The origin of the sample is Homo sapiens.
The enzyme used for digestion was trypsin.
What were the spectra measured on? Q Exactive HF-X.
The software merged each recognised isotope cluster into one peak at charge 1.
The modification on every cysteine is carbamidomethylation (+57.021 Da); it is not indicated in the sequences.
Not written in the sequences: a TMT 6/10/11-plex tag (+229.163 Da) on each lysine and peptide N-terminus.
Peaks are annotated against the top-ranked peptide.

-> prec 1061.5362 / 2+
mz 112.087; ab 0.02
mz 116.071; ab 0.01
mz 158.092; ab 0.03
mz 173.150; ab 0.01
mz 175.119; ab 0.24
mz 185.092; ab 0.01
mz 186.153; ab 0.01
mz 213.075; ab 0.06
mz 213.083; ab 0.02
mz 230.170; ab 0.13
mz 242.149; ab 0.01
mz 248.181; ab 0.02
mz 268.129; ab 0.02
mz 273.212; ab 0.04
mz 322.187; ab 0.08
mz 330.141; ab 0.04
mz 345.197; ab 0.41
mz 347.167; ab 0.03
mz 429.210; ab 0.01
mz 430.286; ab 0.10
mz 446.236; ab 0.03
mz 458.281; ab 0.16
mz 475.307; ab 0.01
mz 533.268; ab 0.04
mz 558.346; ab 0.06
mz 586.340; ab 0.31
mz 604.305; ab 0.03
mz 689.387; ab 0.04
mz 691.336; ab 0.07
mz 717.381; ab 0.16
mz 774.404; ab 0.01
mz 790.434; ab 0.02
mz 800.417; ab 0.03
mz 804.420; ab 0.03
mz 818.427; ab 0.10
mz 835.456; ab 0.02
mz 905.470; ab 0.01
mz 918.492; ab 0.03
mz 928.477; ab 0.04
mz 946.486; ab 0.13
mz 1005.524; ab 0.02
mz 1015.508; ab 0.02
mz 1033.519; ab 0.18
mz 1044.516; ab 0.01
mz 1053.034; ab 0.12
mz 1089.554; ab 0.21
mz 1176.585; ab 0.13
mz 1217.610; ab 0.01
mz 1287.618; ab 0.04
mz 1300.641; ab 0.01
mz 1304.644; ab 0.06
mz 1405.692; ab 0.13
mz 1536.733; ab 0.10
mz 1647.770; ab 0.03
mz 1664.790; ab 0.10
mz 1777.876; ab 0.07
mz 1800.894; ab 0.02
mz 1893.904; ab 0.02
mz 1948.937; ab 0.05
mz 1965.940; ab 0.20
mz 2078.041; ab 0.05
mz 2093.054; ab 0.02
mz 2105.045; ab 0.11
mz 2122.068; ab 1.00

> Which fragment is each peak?
y1 (175.119) | y3 (347.167) | y4 (446.236) | y5 (533.268) | y6 (604.305) | y7 (691.336) | y8 (804.420) | y9 (905.470) | y11 (1089.554) | y12 (1176.585) | y13 (1304.644) | y14 (1405.692) | y15 (1536.733) | y16 (1664.790) | y17 (1777.876) | b1 (345.197) | b2 (458.281) | b3 (586.340) | b4 (717.381) | b5 (818.427) | b6 (946.486) | b7 (1033.519) | b9 (1217.610) | y1-NH3 (158.092) | y3-NH3 (330.141) | y4-NH3 (429.210) | y13-NH3 (1287.618) | y16-NH3 (1647.770) | b5-H2O (800.417) | b6-H2O (928.477) | b7-H2O (1015.508) | b10-H2O (1300.641) | a2 (430.286) | a3 (558.346) | a4 (689.387) | a5 (790.434) | a6 (918.492) | a7 (1005.524) | precursor (2122.068) | int. SP (185.092) | int. IQ (242.149) | imm(R-NH3) (112.087) | cleaved tag (230.170)

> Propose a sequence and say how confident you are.
DIQMTQSPSTLSASVGDR
Confidence in the match: 0.99

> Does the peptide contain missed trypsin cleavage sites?
No.

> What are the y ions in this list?
y1, y3, y4, y5, y6, y7, y8, y9, y11, y12, y13, y14, y15, y16 and y17.

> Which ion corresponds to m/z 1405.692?
The ion at m/z 1405.692 is y14, corresponding to the last 14 residues (TQSPSTLSASVGDR), charge 1+.